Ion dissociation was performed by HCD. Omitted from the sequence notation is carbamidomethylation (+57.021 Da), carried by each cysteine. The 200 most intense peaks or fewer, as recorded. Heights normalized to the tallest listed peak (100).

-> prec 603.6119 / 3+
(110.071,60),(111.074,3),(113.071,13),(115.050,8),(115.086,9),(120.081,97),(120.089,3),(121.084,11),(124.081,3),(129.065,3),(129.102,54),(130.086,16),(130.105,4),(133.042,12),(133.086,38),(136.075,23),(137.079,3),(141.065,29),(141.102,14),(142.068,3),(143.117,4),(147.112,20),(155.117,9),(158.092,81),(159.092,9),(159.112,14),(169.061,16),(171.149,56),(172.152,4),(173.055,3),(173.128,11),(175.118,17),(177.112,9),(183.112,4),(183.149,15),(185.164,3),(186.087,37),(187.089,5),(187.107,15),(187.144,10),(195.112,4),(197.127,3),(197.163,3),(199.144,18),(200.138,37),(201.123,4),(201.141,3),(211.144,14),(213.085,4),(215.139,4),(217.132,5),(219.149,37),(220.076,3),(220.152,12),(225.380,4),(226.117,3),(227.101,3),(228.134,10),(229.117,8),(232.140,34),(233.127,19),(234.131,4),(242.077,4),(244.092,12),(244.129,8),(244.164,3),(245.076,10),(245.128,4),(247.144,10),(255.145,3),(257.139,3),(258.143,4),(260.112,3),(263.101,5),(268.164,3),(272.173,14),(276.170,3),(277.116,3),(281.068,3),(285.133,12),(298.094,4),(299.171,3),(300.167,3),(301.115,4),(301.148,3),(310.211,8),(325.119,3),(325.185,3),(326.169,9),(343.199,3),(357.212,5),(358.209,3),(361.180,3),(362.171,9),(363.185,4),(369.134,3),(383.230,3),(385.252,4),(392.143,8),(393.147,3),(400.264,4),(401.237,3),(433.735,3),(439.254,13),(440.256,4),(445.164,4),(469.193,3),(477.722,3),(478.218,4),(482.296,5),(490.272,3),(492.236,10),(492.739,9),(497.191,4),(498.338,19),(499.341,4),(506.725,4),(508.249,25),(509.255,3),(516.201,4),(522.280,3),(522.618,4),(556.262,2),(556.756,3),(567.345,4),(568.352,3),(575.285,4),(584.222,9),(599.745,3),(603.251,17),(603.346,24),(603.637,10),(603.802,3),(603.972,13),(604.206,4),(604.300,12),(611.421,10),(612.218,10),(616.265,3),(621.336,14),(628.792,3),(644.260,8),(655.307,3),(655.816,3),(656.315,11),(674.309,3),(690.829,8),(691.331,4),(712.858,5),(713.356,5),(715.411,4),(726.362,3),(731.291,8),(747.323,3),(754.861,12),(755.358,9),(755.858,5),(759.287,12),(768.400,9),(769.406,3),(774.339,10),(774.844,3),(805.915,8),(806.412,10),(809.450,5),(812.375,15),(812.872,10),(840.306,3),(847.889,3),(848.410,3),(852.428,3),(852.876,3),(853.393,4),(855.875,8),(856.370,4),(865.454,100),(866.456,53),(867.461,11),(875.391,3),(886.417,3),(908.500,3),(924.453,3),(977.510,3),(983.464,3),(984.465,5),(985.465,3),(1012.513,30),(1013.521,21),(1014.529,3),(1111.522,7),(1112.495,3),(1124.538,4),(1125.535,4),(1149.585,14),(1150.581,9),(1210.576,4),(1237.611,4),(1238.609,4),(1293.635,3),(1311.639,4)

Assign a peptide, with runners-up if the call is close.
NADGAACHFPFIFEGR (very strong)

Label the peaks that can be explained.
175.118 y1; 232.140 y2; 361.180 y3; 508.249 y4; 621.336 y5; 768.400 y6; 865.454 y7; 1012.513 y8; 1149.585 y9; 575.285 y9^2; 655.307 y10^2; 690.829 y11^2; 754.861 y13^2; 812.375 y14^2; 847.889 y15^2; 186.087 b2; 301.115 b3; 169.061 b2-NH3; 158.092 a2; 244.092 int(ADG); 358.209 int(PFI); 369.134 int(ACH); 445.164 int(CHF); 516.201 int(ACHF); 110.071 immonium H; 120.081 immonium F; 133.042 immonium C(cam); 111.074 immonium H+i; 121.084 immonium F+i; 187.089 b2+i; 509.255 y4+i; 691.331 y11^2+i; 755.358 y13^2+i; 755.858 y13^2+2i; 769.406 y6+i; 812.872 y14^2+i; 866.456 y7+i; 867.461 y7+2i; 1013.521 y8+i; 1014.529 y8+2i; 1150.581 y9+i

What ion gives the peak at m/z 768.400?
The peak at m/z 768.400 is assigned to y6, which represents the last 6 residues (FIFEGR), charge 1+.

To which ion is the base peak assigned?
Ion: y7. m/z: 865.454. Corresponds to the last 7 residues (PFIFEGR), charge 1+.